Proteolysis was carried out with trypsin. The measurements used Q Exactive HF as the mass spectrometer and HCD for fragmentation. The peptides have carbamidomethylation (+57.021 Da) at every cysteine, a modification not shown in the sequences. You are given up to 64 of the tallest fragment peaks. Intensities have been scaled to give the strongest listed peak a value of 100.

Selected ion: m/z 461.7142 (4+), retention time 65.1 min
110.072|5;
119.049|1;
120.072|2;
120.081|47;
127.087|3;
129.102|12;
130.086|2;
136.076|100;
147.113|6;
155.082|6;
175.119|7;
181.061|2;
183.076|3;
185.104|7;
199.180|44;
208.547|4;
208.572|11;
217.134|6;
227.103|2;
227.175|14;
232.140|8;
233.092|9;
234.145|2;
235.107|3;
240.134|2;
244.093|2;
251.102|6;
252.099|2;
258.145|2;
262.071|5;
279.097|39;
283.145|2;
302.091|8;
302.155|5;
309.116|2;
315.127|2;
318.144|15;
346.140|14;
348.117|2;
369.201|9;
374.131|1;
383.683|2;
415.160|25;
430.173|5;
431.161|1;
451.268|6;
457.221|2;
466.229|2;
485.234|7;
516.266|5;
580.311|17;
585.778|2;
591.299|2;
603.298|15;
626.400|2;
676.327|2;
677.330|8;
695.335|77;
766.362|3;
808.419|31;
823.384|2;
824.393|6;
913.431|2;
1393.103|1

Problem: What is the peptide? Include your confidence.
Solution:
1) QDFGPEKEFYSFHGR	0.99

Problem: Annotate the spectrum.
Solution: imm Y (136.08); imm F (120.08); y5 (603.30); y3 (369.20); y2 (232.14); y1 (175.12); y12^3+ (485.23); y3^2+ (185.10); imm H (110.07); b4-H2O (430.17); y4 (516.27); y5^2+ (302.16); y6 (766.36); y6^2+ (383.68); y7^2+ (457.22); y7 (913.43); y9^2+ (585.78); y11^3+ (466.23); b2 (244.09); b4-NH3 (431.16); b3-NH3 (374.13)